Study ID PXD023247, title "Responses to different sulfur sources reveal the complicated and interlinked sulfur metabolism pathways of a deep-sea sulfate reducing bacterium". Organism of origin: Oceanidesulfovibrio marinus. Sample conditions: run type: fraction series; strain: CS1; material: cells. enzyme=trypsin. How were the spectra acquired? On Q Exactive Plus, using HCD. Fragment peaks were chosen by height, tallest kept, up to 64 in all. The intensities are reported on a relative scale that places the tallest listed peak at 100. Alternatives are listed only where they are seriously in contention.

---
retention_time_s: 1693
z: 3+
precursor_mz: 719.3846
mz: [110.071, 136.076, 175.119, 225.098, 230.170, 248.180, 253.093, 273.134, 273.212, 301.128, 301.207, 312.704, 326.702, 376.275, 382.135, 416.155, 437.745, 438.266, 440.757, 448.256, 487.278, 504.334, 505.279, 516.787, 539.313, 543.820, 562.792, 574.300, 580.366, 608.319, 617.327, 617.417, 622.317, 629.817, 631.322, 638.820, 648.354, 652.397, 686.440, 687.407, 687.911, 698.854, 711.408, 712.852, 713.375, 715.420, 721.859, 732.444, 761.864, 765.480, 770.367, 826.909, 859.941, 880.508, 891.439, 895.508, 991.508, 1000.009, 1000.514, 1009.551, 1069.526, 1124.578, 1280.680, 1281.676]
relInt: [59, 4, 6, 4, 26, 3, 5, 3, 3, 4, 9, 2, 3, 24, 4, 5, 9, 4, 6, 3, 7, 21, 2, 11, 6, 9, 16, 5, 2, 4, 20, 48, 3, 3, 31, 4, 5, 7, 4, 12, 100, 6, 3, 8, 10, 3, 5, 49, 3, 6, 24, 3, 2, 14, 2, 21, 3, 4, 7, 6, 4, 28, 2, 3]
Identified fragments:
110.07	imm H
136.08	imm Y
225.10	internal DH-CO
230.17	intact tag
253.09	internal DH
273.13	internal HY-CO
273.21	a1
301.13	internal HY
301.21	b1
326.70	b4 2+
376.28	y1
382.14	internal EDH
416.16	internal DHY
438.27	b2
440.76	b6 2+
448.26	y5 2+
504.33	y2
505.28	b7 2+
516.79	y6 2+
539.31	b3
562.79	b8 2+
574.30	y7 2+
617.42	y3
622.32	b9-H2O 2+
629.82	y8-H2O 2+
631.32	b9 2+
638.82	y8 2+
652.40	b4
712.85	b10 2+
713.38	precursor-H2O 3+
715.42	y4-NH3
732.44	y4
765.48	b5
770.37	b11 2+
826.91	b12 2+
859.94	y12 2+
880.51	b6
895.51	y5
1009.55	b7
1124.58	b8
What it could be:
#1 (+229.16)-AHTILDEDHYDLQK(+229.16) (prob. 0.99)
Monoisotopic mass: 2155.1315 Da
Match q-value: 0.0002
Species: Oceanidesulfovibrio marinus
Order not fixed by the main ion series: none